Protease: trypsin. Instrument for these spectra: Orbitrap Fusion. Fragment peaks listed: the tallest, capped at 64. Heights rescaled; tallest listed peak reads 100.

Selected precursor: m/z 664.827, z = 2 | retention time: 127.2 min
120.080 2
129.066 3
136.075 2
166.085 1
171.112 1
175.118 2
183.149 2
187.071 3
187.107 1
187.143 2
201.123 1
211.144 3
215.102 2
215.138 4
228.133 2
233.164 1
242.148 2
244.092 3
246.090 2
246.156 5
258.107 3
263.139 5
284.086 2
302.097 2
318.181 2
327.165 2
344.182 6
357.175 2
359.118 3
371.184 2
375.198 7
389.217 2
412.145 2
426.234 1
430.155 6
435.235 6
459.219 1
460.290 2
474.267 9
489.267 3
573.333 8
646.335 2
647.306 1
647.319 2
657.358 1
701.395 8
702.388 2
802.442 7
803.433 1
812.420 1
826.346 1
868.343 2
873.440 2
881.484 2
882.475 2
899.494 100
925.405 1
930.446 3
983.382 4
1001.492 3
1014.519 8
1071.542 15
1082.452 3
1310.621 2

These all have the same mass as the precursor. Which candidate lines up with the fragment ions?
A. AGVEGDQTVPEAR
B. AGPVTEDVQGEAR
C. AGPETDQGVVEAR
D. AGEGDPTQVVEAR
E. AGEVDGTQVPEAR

D, which is AGEGDPTQVVEAR. Matched fragment ions of the b and y series: 6 for A, 5 for B, 7 for C, 13 for D and 7 for E.

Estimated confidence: 99%
Fragment ions:
129.066,b2
175.118,y1
187.071,internal GE
228.133,internal QV
244.092,internal GEG
246.156,y2
258.107,b3
284.086,internal EGD-H2O
302.097,internal EGD
327.165,internal PTQ
359.118,internal GEGD
375.198,y3
412.145,b5-H2O
426.234,internal PTQV
430.155,b5
474.267,y4
573.333,y5
701.395,y6
802.442,y7
881.484,y8-H2O
899.494,y8
1014.519,y9
1071.542,y10